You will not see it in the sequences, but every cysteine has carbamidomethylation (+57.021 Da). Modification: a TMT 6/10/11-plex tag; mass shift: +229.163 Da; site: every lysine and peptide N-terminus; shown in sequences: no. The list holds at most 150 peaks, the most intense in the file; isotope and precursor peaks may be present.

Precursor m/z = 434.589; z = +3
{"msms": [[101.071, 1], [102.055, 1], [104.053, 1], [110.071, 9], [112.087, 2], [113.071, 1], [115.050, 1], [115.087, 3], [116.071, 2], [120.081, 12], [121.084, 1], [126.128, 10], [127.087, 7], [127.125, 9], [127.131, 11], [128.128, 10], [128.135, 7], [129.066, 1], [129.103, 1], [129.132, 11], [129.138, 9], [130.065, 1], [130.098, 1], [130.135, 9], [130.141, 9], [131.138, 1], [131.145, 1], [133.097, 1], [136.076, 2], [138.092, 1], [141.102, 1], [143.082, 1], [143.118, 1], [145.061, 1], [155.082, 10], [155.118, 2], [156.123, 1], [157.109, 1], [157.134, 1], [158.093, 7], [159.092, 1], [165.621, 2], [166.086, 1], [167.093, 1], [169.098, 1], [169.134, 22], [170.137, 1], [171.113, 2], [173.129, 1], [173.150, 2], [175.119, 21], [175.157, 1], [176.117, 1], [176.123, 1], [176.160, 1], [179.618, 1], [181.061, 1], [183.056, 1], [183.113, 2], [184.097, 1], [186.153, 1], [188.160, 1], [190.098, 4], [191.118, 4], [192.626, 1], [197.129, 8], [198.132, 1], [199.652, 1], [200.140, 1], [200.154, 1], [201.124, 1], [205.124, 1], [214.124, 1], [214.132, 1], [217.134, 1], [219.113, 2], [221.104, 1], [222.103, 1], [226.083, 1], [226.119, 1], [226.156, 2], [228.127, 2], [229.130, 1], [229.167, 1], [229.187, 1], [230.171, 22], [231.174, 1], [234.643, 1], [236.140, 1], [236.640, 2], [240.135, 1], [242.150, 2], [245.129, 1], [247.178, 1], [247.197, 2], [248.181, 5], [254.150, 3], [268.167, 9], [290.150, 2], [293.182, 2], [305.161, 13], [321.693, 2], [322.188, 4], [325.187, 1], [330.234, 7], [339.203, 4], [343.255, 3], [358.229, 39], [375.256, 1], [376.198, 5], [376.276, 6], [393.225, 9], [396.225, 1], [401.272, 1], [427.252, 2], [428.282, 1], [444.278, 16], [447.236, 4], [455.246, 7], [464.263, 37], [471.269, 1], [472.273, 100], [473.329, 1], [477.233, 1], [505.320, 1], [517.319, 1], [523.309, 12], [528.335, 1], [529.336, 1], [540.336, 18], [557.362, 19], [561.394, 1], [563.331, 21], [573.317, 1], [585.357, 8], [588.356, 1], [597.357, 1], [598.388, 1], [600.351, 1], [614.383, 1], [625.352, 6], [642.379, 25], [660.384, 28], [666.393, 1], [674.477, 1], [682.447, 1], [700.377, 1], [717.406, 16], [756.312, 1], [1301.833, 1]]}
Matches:
#1 QNIGPVAAFR, probability 99%
Modified residues: only the fixed ones
Chemical formula: C56[13C]4H97N16[15N]O15
Intensity explained: 82%
Protein: Acyl-CoA synthetase short-chain family member 3, mitochondrial (ACSS3, Q9H6R3)
Position in protein: 625-634
Observed mass: 1300.745 Da
Peaks accounted for:
101.07	Q immonium
112.09	R-NH3 immonium
115.09	internal AA-CO
120.08	F immonium
121.08	F immonium 13C
126.13	reporter
127.09	internal GP-CO
127.13	reporter
127.13	reporter
128.13	reporter
128.14	reporter
129.13	reporter
129.14	reporter
130.14	reporter
130.14	reporter
131.14	reporter
131.15	reporter
143.08	internal AA
143.12	internal IG-CO
155.08	internal GP
157.11	y1-H2O
158.09	y1-NH3
169.13	internal PV-CO
170.14	internal PV-CO 13C
171.11	internal IG
175.12	y1
176.12	y1 13C
191.12	internal AF-CO
197.13	internal PV
198.13	internal PV 13C
219.11	internal AF
230.17	tag ion
231.17	tag ion 13C
242.15	internal VAA
254.15	internal GPV
268.17	internal IGP
290.15	internal AAF
305.16	y2-NH3
322.19	y2
325.19	internal GPVA
330.23	a1
339.20	internal PVAA
358.23	b1
376.20	y3-NH3
393.23	y3
444.28	a2
447.24	y4-NH3
455.25	b2-NH3
464.26	y4
472.27	b2
557.36	a3
563.33	y5
585.36	b3
614.38	a4
625.35	b4-NH3
642.38	b4
660.38	y6
700.38	y7-NH3
717.41	y7

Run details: Source organism: Homo sapiens. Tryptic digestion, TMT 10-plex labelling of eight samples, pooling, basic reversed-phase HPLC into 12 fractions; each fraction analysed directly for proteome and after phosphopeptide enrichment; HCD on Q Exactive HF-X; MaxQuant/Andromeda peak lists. Sample conditions: strain: iPSC line with NKX2-1 GFP and SFTPC tdTomato reporters; material: iPSC-derived alveolar epithelial type 2 cells; genotype: doxycycline-inducible KRAS G12D in AAVS1; extract: whole proteome; tmt mix: doxycycline vs vehicle. The protein sample was treated with trypsin for digestion. Which instrument? Q Exactive HF-X. The software merged each recognised isotope cluster into one peak at charge 1.